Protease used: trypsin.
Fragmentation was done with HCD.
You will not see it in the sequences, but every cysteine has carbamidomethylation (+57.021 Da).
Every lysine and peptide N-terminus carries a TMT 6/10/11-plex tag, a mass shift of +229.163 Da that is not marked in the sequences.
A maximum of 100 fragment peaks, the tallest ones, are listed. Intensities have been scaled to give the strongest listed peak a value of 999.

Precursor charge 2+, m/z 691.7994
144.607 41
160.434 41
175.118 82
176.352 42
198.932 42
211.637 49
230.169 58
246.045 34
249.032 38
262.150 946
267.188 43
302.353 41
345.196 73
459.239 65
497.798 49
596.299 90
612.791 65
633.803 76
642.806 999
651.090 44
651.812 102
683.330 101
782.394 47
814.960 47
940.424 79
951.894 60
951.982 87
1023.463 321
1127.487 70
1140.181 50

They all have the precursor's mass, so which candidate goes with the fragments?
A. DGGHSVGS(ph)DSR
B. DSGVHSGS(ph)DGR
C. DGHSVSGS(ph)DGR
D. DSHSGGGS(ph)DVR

The answer is A. The b and y ions that match come to 7 for A, 2 for B, 2 for C and 2 for D.

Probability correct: 0.95
What each peak is: 175.118 -> y1, 230.169 -> tag ion, 262.150 -> y2, 345.196 -> b1, 459.239 -> b3, 596.299 -> b4, 642.806 -> parent-H3PO4^2, 683.330 -> b5, 782.394 -> b6, 940.424 -> y10-H3PO4, 1023.463 -> b9-H3PO4